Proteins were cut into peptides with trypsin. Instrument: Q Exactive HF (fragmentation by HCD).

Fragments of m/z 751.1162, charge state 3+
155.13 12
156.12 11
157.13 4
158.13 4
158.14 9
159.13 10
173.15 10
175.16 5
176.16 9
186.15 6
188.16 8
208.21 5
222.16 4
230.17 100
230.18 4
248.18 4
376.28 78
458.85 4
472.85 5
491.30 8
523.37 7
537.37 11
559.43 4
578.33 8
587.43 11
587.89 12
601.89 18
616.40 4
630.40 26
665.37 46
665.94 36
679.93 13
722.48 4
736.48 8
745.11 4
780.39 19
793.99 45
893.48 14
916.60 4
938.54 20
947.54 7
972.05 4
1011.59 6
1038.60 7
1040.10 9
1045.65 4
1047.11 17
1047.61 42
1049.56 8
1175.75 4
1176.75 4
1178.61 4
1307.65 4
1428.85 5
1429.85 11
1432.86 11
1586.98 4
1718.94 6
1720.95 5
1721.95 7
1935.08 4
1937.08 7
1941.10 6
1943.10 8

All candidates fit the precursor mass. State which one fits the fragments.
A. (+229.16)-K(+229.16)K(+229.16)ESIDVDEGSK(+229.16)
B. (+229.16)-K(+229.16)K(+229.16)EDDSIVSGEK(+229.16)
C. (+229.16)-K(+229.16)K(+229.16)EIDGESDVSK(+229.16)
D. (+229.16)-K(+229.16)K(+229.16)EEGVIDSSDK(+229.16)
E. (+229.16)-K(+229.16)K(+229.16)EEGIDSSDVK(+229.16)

Answer: D
Count the b and y ions that match: 7 for A, 7 for B, 9 for C, 19 for D and 10 for E.

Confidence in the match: 0.99
Interpreted peaks: tag ion 230.17, y1 376.28, b2^2 472.85, y2 491.30, b3^2 537.37, a1 559.43, y3 578.33, b1 587.43, b4^2 601.89, b5^2 630.40, y4 665.37, b6^2 679.93, b7^2 736.48, parent-18^3 745.11, y5 780.39, b8^2 793.99, y6 893.48, b11^2 938.54, y8 1049.56, y9 1178.61, y10 1307.65, b8 1586.98